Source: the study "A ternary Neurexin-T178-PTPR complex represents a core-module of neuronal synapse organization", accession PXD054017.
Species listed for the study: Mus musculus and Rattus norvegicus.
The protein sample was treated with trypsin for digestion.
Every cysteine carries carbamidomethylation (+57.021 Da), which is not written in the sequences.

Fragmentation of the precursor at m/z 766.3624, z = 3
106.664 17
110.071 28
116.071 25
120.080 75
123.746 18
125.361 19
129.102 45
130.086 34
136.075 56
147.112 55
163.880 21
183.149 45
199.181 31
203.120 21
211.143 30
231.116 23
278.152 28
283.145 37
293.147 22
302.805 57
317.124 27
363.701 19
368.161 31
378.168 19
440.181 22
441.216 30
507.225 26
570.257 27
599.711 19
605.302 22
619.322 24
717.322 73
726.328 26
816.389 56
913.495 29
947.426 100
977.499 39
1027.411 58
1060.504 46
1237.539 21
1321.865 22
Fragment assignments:
- 147.112: y1 +K
- 278.152: y2 +M
- 441.216: y3 +Y
- 570.257: y4 +E
- 717.322: y5 +F
- 816.389: y6 +V
- 947.426: y7 +M
- 1060.504: y8 +I
- 368.161: b3 +FYG
- 726.328: b6 +VCV
- 1027.411: b9 +EGD
- 1237.539: b11 +PL
- 129.102: y1-H2O
- 130.086: y1-NH3
- 283.145: a2
- 183.149: int. PL-CO
- 203.120: int. MV-CO
- 211.143: int. PL
- 231.116: int. MV
- 317.124: int. GVC
- 440.181: int. FEY
- 507.225: int. MVFE
- 120.080: immonium F
- 136.075: immonium Y
Best hit: FYGVCVEGDPLIMVFEYMK
Match confidence: 99%
Elemental formula: C107H157N21O29S3
Calculated monoisotopic mass: 2296.0618 Da
Error: +1.5 ppm
Matched intensity: 70%
Cleavages seen: 11 of 18
Observed mass: 2296.065 Da
Residues the ladder does not order: F1-G3, V4-V6, E7-D9, P10-L11